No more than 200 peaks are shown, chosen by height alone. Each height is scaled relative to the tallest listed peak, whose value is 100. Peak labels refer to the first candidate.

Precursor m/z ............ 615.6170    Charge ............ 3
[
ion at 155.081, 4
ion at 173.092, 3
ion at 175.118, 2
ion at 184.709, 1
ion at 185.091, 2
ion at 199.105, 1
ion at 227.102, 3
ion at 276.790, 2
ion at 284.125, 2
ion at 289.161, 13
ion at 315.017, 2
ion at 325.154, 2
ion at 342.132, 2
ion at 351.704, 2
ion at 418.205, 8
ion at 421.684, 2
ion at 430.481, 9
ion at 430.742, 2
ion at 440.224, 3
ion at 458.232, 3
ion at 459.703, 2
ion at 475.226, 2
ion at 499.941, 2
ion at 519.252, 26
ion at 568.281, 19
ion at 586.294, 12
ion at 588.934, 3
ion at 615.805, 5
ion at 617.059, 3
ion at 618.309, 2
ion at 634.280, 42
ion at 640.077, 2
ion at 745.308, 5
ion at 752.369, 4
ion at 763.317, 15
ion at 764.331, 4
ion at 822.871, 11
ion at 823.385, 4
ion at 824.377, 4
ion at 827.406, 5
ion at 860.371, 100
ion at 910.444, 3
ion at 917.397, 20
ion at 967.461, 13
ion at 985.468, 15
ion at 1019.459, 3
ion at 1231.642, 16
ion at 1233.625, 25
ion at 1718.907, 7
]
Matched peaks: {"175.118": "y1+", "289.161": "y3+", "418.205": "y4+", "519.252": "y5+", "634.280": "y6+", "763.317": "y7+", "860.371": "y8+", "917.397": "y9+", "822.871": "y16++", "458.232": "b4+", "586.294": "b5+", "827.406": "b8+", "985.468": "b10+", "745.308": "y7-H2O+", "421.684": "y8-H2O++", "284.125": "b3-H2O+", "440.224": "b4-H2O+", "568.281": "b5-H2O+", "752.369": "b7-H2O+", "910.444": "b9-H2O+", "967.461": "b10-H2O+", "173.092": "a2+", "155.081": "int(GP)", "185.091": "int(PS)", "227.102": "int(PE)", "342.132": "int(PED)"}
Leading candidate: EATRQPSGTGPEDTEGGR
ID confidence: very high
Mods: none
Elemental formula: C72H117N25O32
Mass error: -0.3 ppm
Intensity explained: 76%
Backbone bonds with an ion: 12 of 17
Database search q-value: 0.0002
Residues the ladder does not order: E1-A2, T3-R4, P6-G8

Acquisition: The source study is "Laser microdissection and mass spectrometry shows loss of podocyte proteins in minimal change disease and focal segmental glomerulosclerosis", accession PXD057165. The sample was prepared from Homo sapiens. Experimental condition: material: kidney glomeruli (laser-microdissected, FFPE biopsy); clinical group: minimal change disease. Peptides were generated by digestion with trypsin. Instrument of acquisition: Q Exactive.